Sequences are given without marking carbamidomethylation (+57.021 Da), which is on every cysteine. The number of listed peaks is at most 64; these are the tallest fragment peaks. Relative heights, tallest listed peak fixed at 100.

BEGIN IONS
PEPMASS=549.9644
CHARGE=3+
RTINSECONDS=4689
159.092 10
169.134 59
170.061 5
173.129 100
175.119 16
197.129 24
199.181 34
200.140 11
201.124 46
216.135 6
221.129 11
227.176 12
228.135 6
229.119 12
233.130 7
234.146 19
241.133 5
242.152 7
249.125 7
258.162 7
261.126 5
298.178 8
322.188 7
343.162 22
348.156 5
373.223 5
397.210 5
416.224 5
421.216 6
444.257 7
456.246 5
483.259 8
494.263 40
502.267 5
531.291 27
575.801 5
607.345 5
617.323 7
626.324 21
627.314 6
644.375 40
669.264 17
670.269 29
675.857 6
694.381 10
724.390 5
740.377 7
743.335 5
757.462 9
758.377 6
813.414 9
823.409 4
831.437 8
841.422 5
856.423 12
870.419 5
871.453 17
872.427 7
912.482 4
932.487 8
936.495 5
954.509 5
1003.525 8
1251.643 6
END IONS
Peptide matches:
1. SIPVTFATHSIPYSK | 0.99
PTMs: none
Formula: C77H118N18O22
Calculated monoisotopic mass: 1646.8668 Da
Precursor error: +2.8 ppm
Intensity explained: 53%
Backbone bonds with an ion: 12 of 14
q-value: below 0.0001
Protein: Putative cuticle protein (BmorCPFL2, C0H6C5)
Residues: 137-151
Species: Bombyx mori
Measured neutral mass: 1646.871 Da
Residues whose order the peaks leave open: S1-I2, S14-K15
Ions assigned: 234.146: y2; 397.210: y3; 494.263: y4; 607.345: y5; 694.381: y6; 831.437: y7; 416.224: y7++; 932.487: y8; 1003.525: y9; 502.267: y9++; 575.801: y10++; 1251.643: y11; 626.324: y11++; 675.857: y12++; 724.390: y13++; 483.259: y13+++; 201.124: b2; 298.178: b3; 954.509: b9; 216.135: y2-H2O; 936.495: b9-H2O; 173.129: a2; 169.134: int PV-CO; 197.129: int PV; 221.129: int TF-CO; 233.130: int PY-CO; 249.125: int TF; 261.126: int PY; 348.156: int PYS

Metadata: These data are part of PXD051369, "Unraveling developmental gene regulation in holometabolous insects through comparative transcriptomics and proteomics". The sample derives from Bombyx mori. Sample conditions: material: whole animal; time: pupa, day 3 post-pupation; stage: pupa. Digest: trypsin. These are HCD spectra acquired on Orbitrap Exploris 480.